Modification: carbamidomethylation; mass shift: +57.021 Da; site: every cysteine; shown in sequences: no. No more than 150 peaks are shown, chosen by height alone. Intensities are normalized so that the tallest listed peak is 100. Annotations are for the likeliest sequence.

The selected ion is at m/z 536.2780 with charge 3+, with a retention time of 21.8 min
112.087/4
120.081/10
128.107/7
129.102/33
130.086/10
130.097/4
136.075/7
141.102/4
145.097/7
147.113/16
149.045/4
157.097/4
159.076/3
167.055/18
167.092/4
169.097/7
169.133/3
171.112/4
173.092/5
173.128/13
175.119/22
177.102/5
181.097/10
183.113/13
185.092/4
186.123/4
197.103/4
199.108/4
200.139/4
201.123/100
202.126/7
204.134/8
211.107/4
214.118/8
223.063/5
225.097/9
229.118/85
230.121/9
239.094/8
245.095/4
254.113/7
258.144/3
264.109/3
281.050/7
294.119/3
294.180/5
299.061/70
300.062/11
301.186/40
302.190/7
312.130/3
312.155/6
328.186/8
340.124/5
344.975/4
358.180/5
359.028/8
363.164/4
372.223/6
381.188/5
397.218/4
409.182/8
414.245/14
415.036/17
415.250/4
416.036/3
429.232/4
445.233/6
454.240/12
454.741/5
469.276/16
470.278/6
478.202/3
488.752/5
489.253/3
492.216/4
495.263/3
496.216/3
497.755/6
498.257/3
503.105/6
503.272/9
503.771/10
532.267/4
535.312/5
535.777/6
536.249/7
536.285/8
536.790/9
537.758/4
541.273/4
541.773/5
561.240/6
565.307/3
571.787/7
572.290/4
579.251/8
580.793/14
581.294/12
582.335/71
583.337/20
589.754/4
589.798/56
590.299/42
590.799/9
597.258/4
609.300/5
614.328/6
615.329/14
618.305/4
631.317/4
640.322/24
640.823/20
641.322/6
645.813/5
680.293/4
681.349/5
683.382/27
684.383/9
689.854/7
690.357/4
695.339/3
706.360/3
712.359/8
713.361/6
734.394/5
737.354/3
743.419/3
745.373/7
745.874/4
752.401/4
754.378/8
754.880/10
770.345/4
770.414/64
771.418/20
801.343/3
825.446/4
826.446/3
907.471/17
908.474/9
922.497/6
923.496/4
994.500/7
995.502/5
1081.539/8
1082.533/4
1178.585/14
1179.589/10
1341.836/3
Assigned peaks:
175.119 y1+ +R
414.245 y4+ +PAA
582.335 y6+ +PA
683.382 y7+ +T
770.414 y8+ +S
907.471 y9+ +H
454.240 y9++
994.500 y10+ +S
497.755 y10++
1081.539 y11+ +S
541.273 y11++
1178.585 y12+ +P
589.798 y12++
640.322 y13++ +T
689.854 y14++ +V
754.378 y15++ +E
229.118 b2+ +VE
328.186 b3+ +V
429.232 b4+ +T
645.813 b13++
397.218 y4-NH3+
565.307 y6-NH3+
752.401 y8-H2O+
445.233 y9-H2O++
488.752 y10-H2O++
532.267 y11-H2O++
580.793 y12-H2O++
631.317 y13-H2O++
745.373 y15-H2O++
211.107 b2-H2O+
201.123 a2+
141.102 PA-CO internal
157.097 PS-CO internal
169.097 PA internal
171.112 TP-CO internal
181.097 TP-H2O internal
185.092 PS internal
197.103 SH-CO internal
199.108 TP internal
225.097 SH internal
294.119 SSH-H2O internal
312.130 SSH internal
409.182 PSSH internal
496.216 PSSHS internal
597.258 PSSHST internal
112.087 immonium R-NH3
202.126 a2+ 13C
230.121 b2+ 13C
415.250 y4+ 13C
454.741 y9++ 13C
489.253 y10-H2O++ 13C
498.257 y10++ 13C
541.773 y11++ 13C
581.294 y12-H2O++ 13C
583.337 y6+ 13C
590.299 y12++ 13C
590.799 y12++ 13C2
640.823 y13++ 13C
641.322 y13++ 13C2
684.383 y7+ 13C
690.357 y14++ 13C
745.874 y15-H2O++ 13C
754.880 y15++ 13C
771.418 y8+ 13C
908.474 y9+ 13C
995.502 y10+ 13C
1082.533 y11+ 13C
1179.589 y12+ 13C
Proposed sequence: VEVTPSSHSTPAPAAR (0.99)
Modifications: none; Calculated mass: 1605.8111 Da; Explained intensity: 59%; Cleavages seen: 13 of 15; From protein: Spectrin beta chain (SPTBN1, A0A671WI59); Protein positions: 2324-2339

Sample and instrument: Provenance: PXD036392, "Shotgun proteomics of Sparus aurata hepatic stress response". Sample origin: Sparus aurata. Cleaved with trypsin. Acquisition was done on Q Exactive.